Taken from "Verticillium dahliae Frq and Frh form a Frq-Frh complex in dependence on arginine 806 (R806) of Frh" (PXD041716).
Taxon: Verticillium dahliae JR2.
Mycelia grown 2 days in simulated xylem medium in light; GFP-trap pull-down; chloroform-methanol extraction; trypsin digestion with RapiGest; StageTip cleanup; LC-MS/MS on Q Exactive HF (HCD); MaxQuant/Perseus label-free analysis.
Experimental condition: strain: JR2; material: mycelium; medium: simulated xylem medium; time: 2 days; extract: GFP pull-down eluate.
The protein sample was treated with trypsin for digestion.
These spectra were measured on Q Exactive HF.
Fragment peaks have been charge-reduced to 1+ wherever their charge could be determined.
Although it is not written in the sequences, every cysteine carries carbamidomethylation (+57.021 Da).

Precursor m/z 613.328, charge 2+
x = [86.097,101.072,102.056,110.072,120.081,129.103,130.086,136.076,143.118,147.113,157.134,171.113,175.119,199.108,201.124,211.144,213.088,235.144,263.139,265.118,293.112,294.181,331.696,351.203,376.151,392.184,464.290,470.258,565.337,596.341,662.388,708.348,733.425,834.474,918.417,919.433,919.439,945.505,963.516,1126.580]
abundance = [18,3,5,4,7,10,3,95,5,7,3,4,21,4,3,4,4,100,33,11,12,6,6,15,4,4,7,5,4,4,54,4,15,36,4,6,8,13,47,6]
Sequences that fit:
1) VYETAPTLGFK (secure)
Elemental formula: C58H88N12O17
Matched intensity: 87%
Bond coverage: 10 of 10
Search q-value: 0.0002
Measured neutral mass: 1224.641 Da
Ion assignments:
L/I immonium	86.097
E immonium	102.056
F immonium	120.081
y1-H2O	129.103
y1-NH3	130.086
Y immonium	136.076
int LG-CO	143.118
y1	147.113
int LG	171.113
int PT	199.108
a2	235.144
b2	263.139
int YE-CO	265.118
int YE	293.112
y2	294.181
y6(2+)	331.696
y3	351.203
b3	392.184
y4	464.290
y5	565.337
y6	662.388
y7	733.425
y8	834.474
y9-H2O	945.505
y9	963.516
y10	1126.580